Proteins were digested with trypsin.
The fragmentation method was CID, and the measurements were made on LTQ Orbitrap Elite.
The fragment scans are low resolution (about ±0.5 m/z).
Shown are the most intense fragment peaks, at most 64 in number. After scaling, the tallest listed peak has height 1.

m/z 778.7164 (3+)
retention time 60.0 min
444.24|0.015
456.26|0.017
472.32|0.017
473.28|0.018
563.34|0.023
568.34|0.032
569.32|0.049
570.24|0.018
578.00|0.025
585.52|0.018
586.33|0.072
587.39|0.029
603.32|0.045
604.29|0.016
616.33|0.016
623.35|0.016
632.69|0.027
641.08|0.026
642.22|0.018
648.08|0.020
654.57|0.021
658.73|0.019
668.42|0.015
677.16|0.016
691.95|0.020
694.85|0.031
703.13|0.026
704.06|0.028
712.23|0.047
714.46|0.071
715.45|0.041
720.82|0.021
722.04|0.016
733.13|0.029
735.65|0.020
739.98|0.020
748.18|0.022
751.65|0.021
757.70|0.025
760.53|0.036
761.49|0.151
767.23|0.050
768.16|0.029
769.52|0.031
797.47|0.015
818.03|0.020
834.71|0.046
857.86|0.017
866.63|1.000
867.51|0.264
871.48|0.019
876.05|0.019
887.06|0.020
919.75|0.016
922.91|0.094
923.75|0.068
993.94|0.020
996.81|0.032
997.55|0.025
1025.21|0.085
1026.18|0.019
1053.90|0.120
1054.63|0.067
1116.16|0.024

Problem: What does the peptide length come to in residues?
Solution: Its length is 21 residues.

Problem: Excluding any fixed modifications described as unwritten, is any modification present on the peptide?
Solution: Yes, it bears oxidation on M16.

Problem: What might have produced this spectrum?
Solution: NNGGFIPGIRPGEPTM[Oxidation]DYLNR
Confidence: 0.98

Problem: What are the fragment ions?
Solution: 603.32 -> b6; 604.29 -> b6 13C; 704.06 -> b14(2+); 818.03 -> y14(2+); 866.63 -> y15(2+); 922.91 -> y16(2+); 1025.21 -> y18(2+); 1053.90 -> y19(2+)

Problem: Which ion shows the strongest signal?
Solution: The peak at m/z 866.63 comes from y15(2+), that is, the last 15 residues (PGIRPGEPTMDYLNR), charge 2+.

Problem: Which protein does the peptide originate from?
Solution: Protein translocase subunit SecY (prlA, A0AAX3H4F5), residues 336 to 356.

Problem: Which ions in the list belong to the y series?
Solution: y14, y15, y16, y18 and y19.